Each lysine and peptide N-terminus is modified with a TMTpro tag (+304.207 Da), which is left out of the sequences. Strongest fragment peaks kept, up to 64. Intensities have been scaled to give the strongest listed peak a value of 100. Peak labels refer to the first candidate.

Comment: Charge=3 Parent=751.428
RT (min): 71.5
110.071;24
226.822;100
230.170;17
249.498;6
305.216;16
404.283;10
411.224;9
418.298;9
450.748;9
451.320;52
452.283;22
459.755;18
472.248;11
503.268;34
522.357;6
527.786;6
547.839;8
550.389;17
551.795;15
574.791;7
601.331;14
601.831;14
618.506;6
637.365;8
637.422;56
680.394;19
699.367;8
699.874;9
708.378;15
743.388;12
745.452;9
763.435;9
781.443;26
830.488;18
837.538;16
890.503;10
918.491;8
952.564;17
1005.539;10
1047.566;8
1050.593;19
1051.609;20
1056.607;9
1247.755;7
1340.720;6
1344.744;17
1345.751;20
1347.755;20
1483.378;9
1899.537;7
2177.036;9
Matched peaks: 451.320 = y1 +K | 550.389 = y2 +V | 637.422 = y3 +S | 837.538 = y5 +SI | 952.564 = y6 +D | 1247.755 = y9 +PVV | 404.283 = b1 +V | 680.394 = b3 +FQ(+0.98) | 781.443 = b4 +T | 459.755 = b5^2+ +H | 1005.539 = b6 +S | 503.268 = b6^2+ | 551.795 = b7^2+ +P | 601.331 = b8^2+ +V | 708.378 = b10^2+ +VD | 763.435 = b4-H2O | 450.748 = b5-H2O^2+ | 699.367 = b10-H2O^2+ | 743.388 = b11-NH3^2+ | 411.224 = internal PVVD | 110.071 = imm(H) | 305.216 = intact tag | 601.831 = b8^2+ isotope | 699.874 = b10-H2O^2+ isotope
Potential peptides:
1. VFQ(+0.98)THSPVVDSISVK - 0.98
Bond coverage: 12 of 14 | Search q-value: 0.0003 | Observed mass: 2251.262 Da | Residues the ladder does not order: F2-Q3, S11-I12

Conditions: The digesting enzyme was trypsin. Note that the instrument was Orbitrap Fusion Lumos.